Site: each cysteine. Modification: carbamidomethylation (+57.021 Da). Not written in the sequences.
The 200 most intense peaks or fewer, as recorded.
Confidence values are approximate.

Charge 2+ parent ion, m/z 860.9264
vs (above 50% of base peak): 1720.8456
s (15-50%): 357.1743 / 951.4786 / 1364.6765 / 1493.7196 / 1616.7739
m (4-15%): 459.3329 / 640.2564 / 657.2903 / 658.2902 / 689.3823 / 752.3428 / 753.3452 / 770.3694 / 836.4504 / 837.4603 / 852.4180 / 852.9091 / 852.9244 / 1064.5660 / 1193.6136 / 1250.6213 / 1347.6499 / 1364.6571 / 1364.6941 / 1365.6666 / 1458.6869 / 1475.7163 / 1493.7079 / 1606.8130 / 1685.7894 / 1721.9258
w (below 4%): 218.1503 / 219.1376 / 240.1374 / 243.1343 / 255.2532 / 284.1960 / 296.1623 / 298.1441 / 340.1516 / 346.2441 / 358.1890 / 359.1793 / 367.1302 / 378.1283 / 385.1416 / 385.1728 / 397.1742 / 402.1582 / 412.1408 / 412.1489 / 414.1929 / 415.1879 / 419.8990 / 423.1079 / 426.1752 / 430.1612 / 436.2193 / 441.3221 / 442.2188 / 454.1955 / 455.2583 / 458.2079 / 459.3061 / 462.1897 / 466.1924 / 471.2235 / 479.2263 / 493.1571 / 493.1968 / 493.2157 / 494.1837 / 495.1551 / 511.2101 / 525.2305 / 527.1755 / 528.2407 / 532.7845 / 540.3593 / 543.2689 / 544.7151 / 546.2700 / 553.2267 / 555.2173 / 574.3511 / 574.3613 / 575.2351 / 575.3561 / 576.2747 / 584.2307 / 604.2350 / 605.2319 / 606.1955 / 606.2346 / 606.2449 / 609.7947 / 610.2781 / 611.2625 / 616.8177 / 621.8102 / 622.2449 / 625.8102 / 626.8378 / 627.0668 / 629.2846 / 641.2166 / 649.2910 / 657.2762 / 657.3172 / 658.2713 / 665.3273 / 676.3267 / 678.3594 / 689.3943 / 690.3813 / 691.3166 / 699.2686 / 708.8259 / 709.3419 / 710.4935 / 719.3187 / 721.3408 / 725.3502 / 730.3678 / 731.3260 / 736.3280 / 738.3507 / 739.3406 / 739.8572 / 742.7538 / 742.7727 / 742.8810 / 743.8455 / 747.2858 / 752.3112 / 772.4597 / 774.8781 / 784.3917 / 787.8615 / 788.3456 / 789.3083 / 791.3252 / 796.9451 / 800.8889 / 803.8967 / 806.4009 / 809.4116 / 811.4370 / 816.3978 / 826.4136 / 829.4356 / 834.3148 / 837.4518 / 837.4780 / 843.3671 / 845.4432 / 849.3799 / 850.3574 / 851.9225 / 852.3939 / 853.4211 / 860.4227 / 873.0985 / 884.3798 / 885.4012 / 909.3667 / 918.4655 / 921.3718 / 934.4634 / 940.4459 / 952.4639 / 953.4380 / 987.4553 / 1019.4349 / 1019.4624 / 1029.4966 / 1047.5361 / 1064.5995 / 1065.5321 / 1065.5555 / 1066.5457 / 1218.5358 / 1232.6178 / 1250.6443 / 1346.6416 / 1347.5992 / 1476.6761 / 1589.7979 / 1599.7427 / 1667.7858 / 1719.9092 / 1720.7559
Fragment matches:
* 218.15 = y2
* 346.24 = y3
* 459.33 = y4
* 574.35 = y5
* 689.38 = y6
* 836.45 = y7
* 951.48 = y8
* 1064.57 = y9
* 532.78 = y9²⁺
* 1193.61 = y10
* 1250.62 = y11
* 625.81 = y11²⁺
* 1364.68 = y12
* 1493.71 = y13
* 1606.81 = y14
* 803.90 = y14²⁺
* 357.17 = b3
* 471.22 = b4
* 528.24 = b5
* 657.29 = b6
* 770.37 = b7
* 885.40 = b8
* 752.34 = b13²⁺
* 787.86 = b14²⁺
* 934.46 = y8-NH3
* 1047.54 = y9-NH3
* 1232.62 = y11-H2O
* 616.82 = y11-H2O²⁺
* 1346.64 = y12-H2O
* 1347.65 = y12-NH3
* 1475.72 = y13-H2O
* 1476.68 = y13-NH3
* 738.35 = y13-H2O²⁺
* 1589.80 = y14-NH3
* 340.15 = b3-NH3
* 454.20 = b4-NH3
* 511.21 = b5-NH3
* 640.26 = b6-NH3
* 743.85 = b13-NH3²⁺
* 629.28 = a6
* 851.92 = parent-H2O²⁺
* 852.42 = parent-NH3²⁺
* 1720.85 = parent
* 243.13 = internal LE
* 378.13 = internal DFD
* 493.16 = internal DFDD
* 690.38 = y6+i
* 837.45 = y7+i
* 837.46 = y7+i
* 852.92 = parent-NH3²⁺+i
* 853.42 = parent-NH3²⁺+2i
Interpretation: NLENGEIDFDDLKAK
Confidence: 0.99
Modified residues: none
Calculated mass: 1719.8315 Da
Mass error: +3.9 ppm
Intensity explained: 55%
Bonds covered: 14 of 14
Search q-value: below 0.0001
Protein's organism: Chryseobacterium nematophagum
Measured neutral mass: 1719.838 Da
Stretches of unproven order: none

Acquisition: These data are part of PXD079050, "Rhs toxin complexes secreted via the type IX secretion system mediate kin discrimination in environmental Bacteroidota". In terms of species, the sample is from Chryseobacterium nematophagum. The sample: material: culture supernatant (secreted proteins); time: overnight culture; extract: TCA precipitation. Digestion protease: trypsin. What were the spectra measured on? timsTOF HT.